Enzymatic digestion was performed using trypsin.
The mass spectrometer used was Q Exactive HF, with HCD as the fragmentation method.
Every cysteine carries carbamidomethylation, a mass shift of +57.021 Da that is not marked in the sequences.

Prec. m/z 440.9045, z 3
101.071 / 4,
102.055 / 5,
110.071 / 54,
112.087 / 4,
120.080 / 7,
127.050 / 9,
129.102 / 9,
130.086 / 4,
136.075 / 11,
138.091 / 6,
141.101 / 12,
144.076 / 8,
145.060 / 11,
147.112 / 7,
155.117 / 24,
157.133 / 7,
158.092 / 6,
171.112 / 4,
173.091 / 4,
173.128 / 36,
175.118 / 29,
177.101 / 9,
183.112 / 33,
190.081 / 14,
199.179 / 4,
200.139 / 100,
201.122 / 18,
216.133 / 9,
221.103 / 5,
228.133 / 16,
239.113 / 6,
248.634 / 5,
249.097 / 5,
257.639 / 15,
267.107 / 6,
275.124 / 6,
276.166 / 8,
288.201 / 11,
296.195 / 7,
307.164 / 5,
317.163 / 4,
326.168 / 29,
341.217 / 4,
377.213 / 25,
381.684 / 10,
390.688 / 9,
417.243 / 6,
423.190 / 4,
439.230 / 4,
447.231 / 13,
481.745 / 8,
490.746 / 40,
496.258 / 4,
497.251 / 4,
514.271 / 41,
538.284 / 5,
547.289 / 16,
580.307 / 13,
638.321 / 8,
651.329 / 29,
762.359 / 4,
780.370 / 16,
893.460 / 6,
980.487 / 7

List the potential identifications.
NLLSLEHHTTR
ID confidence: high
Next best: nothing close

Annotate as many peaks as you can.
200.139 [a2] | 110.071 [imm H] | 514.271 [y4] | 490.746 [y8^2+] | 173.128 [LS-CO internal] | 183.112 [LS-H2O internal] | 175.118 [y1] | 326.168 [y5^2+] | 651.329 [y5] | 377.213 [y3] | 201.122 [LS internal] | 780.370 [y6] | 547.289 [y9^2+] | 228.133 [b2] | 257.639 [y4^2+] | 447.231 [y7^2+] | 381.684 [y6-H2O^2+] | 390.688 [y6^2+] | 276.166 [y2] | 481.745 [y8-H2O^2+] | 980.487 [y8] | 158.092 [y1-NH3] | 239.113 [HT internal] | 267.107 [EH internal] | 275.124 [HH internal] | 893.460 [y7] | 249.097 [EH-H2O internal] | 102.055 [imm E] | 248.634 [y4-H2O^2+] | 538.284 [y9-H2O^2+] | 221.103 [HT-H2O internal] | 496.258 [y4-H2O] | 317.163 [y5-H2O^2+] | 341.217 [b3] | 112.087 [imm R-NH3] | 762.359 [y6-H2O]

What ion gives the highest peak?
m/z 200.139 is a2: the first 2 residues (NL), charge 1+, minus CO.

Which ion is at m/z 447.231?
The signal at m/z 447.231 corresponds to y7^2+, namely the last 7 residues (LEHHTTR), charge 2+.

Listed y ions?
y1, y2, y3, y4, y5, y6, y7, y8 and y9.

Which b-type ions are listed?
b2 and b3.